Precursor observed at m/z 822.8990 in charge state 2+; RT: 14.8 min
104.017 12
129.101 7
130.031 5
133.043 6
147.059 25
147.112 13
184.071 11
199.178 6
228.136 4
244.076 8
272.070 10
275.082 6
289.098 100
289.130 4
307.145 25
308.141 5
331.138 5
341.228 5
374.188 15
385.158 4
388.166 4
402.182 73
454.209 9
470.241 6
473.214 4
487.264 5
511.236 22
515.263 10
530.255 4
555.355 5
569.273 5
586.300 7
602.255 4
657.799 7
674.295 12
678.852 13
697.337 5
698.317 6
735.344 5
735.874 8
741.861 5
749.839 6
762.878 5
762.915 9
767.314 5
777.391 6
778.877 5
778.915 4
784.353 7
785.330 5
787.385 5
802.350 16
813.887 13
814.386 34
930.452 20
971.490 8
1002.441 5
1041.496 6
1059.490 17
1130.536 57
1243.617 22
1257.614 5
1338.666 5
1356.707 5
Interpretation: C[Propionamide]NLLAEKQYGFC[Carbamidomethyl]K
Match confidence: fairly high
PTMs: propionamide on C1 and carbamidomethylation on C12
Molecular formula: C72H113N19O21S2
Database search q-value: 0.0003
Order not shown by the fragments: none
Marked peaks:
147.112,y1
307.145,y2
454.209,y3
511.236,y4
674.295,y5
802.350,y6
930.452,y7
1059.490,y8
530.255,y8 2+
1130.536,y9
1243.617,y10
1356.707,y11
678.852,y11 2+
735.874,y12 2+
289.098,b2
402.182,b3
515.263,b4
586.300,b5
971.490,b8
1338.666,b11
749.839,b12 2+
129.101,y1-H2O
289.130,y2-H2O
785.330,y6-NH3
1041.496,y8-H2O
272.070,b2-NH3
385.158,b3-NH3
569.273,b5-NH3
697.337,b6-H2O
698.317,b6-NH3
147.059,a1
374.188,a3
813.887,parent-H2O 2+
814.386,parent-NH3 2+
228.136,int NL
133.043,immonium C(cam)

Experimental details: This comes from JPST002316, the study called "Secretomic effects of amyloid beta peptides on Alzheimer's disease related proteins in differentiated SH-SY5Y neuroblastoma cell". Sample: Homo sapiens. Sample details: strain: SH-SY5Y; material: culture medium (secretome); differentiation: retinoic acid and BDNF; dose: 100 µg/mL; medium: DMEM with 10% FBS; method: nanoLC ZenoTOF 7600 DDA. Proteolytic enzyme: trypsin. Fragmentation was carried out by HCD.